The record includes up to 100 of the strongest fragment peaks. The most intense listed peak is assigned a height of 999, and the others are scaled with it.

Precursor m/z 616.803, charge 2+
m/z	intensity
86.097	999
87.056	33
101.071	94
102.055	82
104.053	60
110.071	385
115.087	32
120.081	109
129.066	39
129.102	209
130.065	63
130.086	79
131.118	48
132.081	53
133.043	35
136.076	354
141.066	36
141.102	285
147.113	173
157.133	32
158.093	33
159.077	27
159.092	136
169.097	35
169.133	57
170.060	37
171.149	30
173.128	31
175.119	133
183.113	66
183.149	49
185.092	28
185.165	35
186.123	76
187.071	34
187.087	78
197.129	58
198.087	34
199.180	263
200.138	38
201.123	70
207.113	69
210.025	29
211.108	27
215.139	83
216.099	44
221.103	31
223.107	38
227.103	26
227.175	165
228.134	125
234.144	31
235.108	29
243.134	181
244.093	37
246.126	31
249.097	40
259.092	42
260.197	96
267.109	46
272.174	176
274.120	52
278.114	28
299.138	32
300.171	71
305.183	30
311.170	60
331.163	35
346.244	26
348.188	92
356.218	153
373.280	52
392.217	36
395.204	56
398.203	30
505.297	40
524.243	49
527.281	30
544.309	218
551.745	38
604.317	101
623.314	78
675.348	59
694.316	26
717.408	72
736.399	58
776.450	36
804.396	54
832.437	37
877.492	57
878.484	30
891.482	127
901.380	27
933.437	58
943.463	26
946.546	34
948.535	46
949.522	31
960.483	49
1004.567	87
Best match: LWEEMPVNSK
Probability: 99%
Alternative assignments: none
Modified residues: none
Theoretical neutral mass: 1231.5907 Da
Matched intensity: 34%
Cleavages seen: 7 of 9
Neutral mass: 1231.591 Da
Order not fixed by the main ion series: L1-W2, P6-V7
Fragment annotation: Imm-L/I = 86.10, y5 = 544.31, y1-H2O = 129.10, a2 = 272.17, y1 = 147.11, Imm-W = 159.09, y3 = 348.19, Imm-E = 102.06, y1-NH3 = 130.09, b2 = 300.17, Imm-M = 104.05, internal PVN = 311.17, y6 = 675.35, y8 = 933.44, y7 = 804.40, y9-NH3++ = 551.75, y3-NH3 = 331.16, Imm-N = 87.06, y2 = 234.14, y5-NH3 = 527.28, internal PVNS = 398.20

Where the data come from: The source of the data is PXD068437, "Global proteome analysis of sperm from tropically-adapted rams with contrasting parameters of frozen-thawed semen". Taxonomy: Ovis aries. Label-free shotgun proteomics of sperm from tropically adapted hair rams classified as high or low semen freezability based on the loss of post-thaw motility. Each ram contributed two pooled sperm samples, from odd- and even-numbered collection days, each run in technical duplicate. The aim was to find proteins linked to sperm cryotolerance. Conditions of this sample: strain: hair sheep. The protease used was trypsin. Which instrument? Q Exactive Plus.